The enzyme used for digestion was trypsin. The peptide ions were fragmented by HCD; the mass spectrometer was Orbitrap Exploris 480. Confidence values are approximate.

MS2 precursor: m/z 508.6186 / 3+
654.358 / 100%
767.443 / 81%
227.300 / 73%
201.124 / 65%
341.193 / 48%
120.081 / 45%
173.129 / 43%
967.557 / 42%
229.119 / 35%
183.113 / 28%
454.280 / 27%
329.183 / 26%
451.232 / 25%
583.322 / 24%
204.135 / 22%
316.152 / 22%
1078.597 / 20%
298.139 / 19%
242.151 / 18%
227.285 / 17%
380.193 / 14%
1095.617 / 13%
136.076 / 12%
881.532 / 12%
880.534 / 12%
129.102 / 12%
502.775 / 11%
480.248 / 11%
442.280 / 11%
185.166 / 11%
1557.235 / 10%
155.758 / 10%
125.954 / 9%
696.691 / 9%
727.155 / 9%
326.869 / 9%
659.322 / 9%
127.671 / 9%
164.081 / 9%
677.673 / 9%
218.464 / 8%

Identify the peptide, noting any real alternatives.
LDSLQSLLAEIHGK (99%)

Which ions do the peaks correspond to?
ion	m/z
y_6	654.358
y_7	767.443
a_2	201.124
y_3	341.193
y_9	967.557
b_2	229.119
y_4	454.280
int SLQ	329.183
int AEIH	451.232
y_5	583.322
y_2	204.135
b_3	316.152
y_10-NH3	1078.597
b_3-H2O	298.139
int LQ	242.151
int EIH	380.193
y_10	1095.617
y_8 isotope	881.532
y_8	880.534
y_1-H2O	129.102

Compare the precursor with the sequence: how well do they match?
Calculated m/z: 508.6191; error: -1.0 ppm.